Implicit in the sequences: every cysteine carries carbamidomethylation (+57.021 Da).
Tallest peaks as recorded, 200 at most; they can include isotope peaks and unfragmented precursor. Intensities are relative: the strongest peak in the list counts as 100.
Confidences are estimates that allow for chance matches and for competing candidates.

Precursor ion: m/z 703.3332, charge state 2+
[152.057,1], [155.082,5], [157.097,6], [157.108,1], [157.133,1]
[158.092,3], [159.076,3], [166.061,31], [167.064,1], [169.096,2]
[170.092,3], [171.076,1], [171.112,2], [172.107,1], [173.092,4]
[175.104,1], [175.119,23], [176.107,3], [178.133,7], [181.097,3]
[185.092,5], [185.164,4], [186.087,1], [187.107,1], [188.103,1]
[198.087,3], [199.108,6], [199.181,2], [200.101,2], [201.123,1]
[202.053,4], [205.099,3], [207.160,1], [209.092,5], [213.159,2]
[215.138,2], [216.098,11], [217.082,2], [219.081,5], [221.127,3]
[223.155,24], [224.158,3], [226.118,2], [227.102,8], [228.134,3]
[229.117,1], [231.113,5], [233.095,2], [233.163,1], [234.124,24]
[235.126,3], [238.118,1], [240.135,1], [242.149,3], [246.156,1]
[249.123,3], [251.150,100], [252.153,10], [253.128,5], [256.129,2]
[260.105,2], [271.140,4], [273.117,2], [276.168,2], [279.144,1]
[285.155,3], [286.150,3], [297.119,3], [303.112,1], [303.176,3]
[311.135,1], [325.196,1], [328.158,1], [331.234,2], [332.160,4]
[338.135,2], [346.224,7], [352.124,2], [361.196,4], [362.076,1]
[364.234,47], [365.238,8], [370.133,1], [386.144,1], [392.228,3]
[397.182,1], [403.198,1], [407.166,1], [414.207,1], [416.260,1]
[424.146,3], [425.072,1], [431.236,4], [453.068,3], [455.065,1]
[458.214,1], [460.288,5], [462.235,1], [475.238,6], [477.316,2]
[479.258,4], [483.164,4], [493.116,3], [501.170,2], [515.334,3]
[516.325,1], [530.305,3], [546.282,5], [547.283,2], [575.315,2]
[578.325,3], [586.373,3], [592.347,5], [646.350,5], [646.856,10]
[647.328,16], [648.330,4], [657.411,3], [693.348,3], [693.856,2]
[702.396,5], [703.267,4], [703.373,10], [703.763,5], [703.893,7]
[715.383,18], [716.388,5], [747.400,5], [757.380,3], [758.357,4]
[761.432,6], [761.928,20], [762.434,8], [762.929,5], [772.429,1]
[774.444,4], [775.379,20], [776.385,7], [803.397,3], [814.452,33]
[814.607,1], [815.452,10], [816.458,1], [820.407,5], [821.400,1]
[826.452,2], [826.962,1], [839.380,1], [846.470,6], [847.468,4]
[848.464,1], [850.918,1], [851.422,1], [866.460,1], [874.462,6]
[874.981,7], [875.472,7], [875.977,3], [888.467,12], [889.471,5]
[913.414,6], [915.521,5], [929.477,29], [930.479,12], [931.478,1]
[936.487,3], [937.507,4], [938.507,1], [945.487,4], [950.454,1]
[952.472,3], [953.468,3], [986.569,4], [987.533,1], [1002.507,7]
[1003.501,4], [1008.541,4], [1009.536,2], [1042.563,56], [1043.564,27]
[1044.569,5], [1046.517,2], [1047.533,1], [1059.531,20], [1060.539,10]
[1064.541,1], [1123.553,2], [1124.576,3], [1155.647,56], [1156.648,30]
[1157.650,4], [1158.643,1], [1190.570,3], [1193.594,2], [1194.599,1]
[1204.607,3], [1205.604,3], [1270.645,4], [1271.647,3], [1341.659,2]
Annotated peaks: 175.12 = y1 +R, 361.20 = y2 +W, 475.24 = y3 +N, 546.28 = y4 +A, 647.33 = y5 +T, 775.38 = y6 +Q, 888.47 = y7 +L, 1002.51 = y8 +N, 1059.53 = y9 +G, 1190.57 = y10 +M, 216.10 = b3 +GGT, 157.11 = y1-H2O, 158.09 = y1-NH3, 458.21 = y3-NH3, 757.38 = y6-H2O, 758.36 = y6-NH3, 198.09 = b3-H2O, 386.14 = b5-H2O, 501.17 = b6-NH3, 913.41 = b10-H2O, 188.10 = a3, 547.28 = y4 M+1, 648.33 = y5 M+1, 776.39 = y6 M+1, 889.47 = y7 M+1, 1003.50 = y8 M+1, 1060.54 = y9 M+1
Candidate: GGTMGNLQTANWR
How sure: high
Alternatives: none close
Modifications: none | Elemental formula: C58H92N20O19S | Calculated monoisotopic mass: 1404.6568 Da | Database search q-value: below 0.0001 | Organism: Ruegeria pomeroyi | Measured neutral mass: 1404.652 Da | Residues whose order the peaks leave open: G1-T3
Apparently also in the isolation window: IHILDVGQVQQR/2 at m/z 703.40, with 251.15 = b2, 303.18 = y2, 364.23 = b3, 431.24 = y3, 477.32 = b4, 530.31 = y4, 592.35 = b5, 715.38 = y6, 814.45 = y7, 929.48 = y8, 1042.56 = y9, 1155.65 = y10

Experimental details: Species listed for the study: Alteromonas macleodii and Ruegeria pomeroyi DSS-3. Experimental condition: strain: DSS-3; material: cells; medium: acetate. Protein cleavage by trypsin. Mass spectrometer used: Orbitrap Fusion.